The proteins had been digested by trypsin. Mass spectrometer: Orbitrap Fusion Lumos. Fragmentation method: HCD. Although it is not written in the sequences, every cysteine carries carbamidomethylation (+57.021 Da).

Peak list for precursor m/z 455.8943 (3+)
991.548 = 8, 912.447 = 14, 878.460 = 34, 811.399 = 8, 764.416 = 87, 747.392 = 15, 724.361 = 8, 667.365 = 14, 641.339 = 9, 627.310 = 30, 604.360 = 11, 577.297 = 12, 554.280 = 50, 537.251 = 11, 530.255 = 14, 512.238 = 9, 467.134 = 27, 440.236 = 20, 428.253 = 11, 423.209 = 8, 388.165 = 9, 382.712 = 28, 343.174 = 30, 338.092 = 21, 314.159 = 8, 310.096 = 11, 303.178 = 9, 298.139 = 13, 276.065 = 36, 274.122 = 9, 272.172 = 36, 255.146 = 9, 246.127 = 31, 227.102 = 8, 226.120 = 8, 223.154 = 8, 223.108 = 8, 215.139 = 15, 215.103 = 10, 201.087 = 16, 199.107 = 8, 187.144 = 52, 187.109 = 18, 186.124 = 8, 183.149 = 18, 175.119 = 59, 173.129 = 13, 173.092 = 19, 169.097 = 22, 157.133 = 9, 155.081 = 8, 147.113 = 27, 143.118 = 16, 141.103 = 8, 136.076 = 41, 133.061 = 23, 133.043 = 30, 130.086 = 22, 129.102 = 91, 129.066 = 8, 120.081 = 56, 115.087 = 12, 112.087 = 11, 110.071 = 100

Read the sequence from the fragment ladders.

The neutral mass of the precursor (m/z 455.8943, 3+) is 1364.661 Da.

Here is the y series, read from the C-terminus and starting from water plus a proton (19.018):
y1 175.119: +156.101 = R
y2 303.178: +128.059 = Q
y3 440.236: +137.058 = H
y4 554.280: +114.044 = N
y5 667.365: +113.085 = L/I
y6 764.416: +97.051 = P
y7 878.460: +114.044 = N
y8 991.548: +113.088 = L/I
Last y ion to whole peptide (MH+): 374.12 = a stretch that the mass alone does not identify

Sequence with mass gaps: [gap 374.12]LNPLNHQR. I and L are not distinguished.

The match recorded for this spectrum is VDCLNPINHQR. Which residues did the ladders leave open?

VDC[+57.0215] weighs 374.126, for the gap of 374.12.
The whole peptide comes to 1364.662 Da, against 1364.661 measured.

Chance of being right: 0.99
Interpreted peaks: y1 +R 175.119; y2 +Q 303.178; y3 +H 440.236; y4 +N 554.280; y5 +I 667.365; y6 +P 764.416; y6++ 382.712; y7 +N 878.460; y8 +L 991.548; b2 +VD 215.103; y3-NH3 423.209; y4-NH3 537.251; y6-NH3 747.392; a2 187.109; CLN internal 388.165; immonium H 110.071; immonium R-NH3 112.087; immonium C(cam) 133.043